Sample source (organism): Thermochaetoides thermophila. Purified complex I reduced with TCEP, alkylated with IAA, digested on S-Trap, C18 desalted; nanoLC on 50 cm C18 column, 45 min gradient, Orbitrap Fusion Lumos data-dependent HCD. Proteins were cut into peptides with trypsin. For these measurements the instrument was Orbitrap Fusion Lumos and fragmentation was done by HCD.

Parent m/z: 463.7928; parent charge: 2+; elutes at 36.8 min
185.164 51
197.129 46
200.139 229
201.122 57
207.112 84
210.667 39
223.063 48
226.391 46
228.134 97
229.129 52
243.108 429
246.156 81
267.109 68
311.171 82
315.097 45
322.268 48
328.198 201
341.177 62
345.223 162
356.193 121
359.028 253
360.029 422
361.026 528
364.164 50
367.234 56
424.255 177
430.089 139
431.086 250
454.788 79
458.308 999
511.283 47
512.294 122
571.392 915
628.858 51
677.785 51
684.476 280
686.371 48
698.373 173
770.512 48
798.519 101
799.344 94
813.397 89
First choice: GANLILVAR (99%)
Mass error: +0.2 ppm | Backbone bonds with an ion: 6 of 8 | Organism: Chaetomium thermophilum | Precursor neutral mass: 925.571 Da | Residues the ladder does not order: G1-A2, A8-R9
Peak assignments: y2 = 246.156, y3 = 345.223, y4 = 458.308, y5 = 571.392, y6 = 684.476, y7 = 798.519, b3 = 243.108, b4 = 356.193, y2-NH3 = 229.129, y3-NH3 = 328.198, parent-H2O²⁺ = 454.788, internal-NL-CO = 200.139, internal-NL = 228.134